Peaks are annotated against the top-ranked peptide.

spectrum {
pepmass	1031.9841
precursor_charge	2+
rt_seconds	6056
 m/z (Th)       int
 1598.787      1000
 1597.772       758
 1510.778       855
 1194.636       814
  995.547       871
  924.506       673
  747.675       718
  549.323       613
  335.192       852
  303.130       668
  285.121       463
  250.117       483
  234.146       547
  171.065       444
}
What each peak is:
  234.146 y2
  285.121 b3-H2O
  303.130 b3
  335.192 y3
  549.323 y5
  924.506 y8
  995.547 y9
  1194.636 y11
  1597.772 y15
  1598.787 y15 isotope
Hits:
* TSNYSDSNAQAFLDTLTSK (prob. 0.90)
Formula: C87H135N23O35
Precursor mass error: +2.2 ppm
Share of listed intensity explained: 74%
Bonds covered: 8 of 18
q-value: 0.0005
Source protein: Glycoside hydrolase (THAPSDRAFT_263782, B8LBV8)

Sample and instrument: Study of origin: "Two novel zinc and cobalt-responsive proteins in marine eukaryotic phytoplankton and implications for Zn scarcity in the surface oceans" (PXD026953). Log-phase biomass pooled from duplicate cultures; SDS/HEPES lysis, DTT/iodoacetamide, magnetic bead (SP3-like) cleanup, overnight trypsin digestion; reverse-phase LC-MS/MS on a Q Exactive, technical triplicate injections, spectral counting. The digest was prepared with trypsin. Instrument = Q Exactive.